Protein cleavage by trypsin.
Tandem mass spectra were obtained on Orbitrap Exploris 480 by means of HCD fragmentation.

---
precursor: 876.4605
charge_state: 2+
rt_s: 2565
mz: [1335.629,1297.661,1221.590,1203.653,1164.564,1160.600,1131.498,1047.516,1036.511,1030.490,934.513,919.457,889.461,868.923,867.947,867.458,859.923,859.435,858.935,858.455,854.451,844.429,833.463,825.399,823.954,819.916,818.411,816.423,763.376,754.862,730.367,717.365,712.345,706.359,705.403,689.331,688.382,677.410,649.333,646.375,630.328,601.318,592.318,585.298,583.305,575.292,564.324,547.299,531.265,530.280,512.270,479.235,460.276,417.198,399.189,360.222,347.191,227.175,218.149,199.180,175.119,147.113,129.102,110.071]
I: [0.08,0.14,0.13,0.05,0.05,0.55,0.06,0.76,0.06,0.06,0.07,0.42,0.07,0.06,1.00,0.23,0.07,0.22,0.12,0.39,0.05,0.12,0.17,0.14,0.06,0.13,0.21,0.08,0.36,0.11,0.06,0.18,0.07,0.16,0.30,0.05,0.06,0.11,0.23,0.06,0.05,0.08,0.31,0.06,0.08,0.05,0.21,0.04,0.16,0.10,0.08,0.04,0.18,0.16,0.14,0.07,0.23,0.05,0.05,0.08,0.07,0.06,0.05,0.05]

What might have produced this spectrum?
LLNNHLQTTSVNQNR
Chance of being right: 0.99

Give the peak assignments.
175.119 is y(1) | 531.265 is y(4) | 630.328 is y(5) | 717.365 is y(6) | 818.411 is y(7) | 919.457 is y(8) | 1047.516 is y(9) | 1160.600 is y(10) | 1297.661 is y(11) | 649.333 is y(11)++ | 706.359 is y(12)++ | 763.376 is y(13)++ | 819.916 is y(14)++ | 227.175 is b(2) | 592.318 is b(5) | 705.403 is b(6) | 833.463 is b(7) | 934.513 is b(8) | 1030.490 is y(9)-NH3 | 754.862 is y(13)-NH3++ | 575.292 is b(5)-NH3 | 688.382 is b(6)-NH3 | 1203.653 is b(11)-H2O | 199.180 is a(2) | 564.324 is a(5) | 677.410 is a(6) | 867.458 is parent-H2O++ | 867.947 is parent-NH3++ | 479.235 is LNNH internal | 110.071 is immonium H

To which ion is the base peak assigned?
m/z 867.947 = parent-NH3++; the whole peptide after loss of ammonia.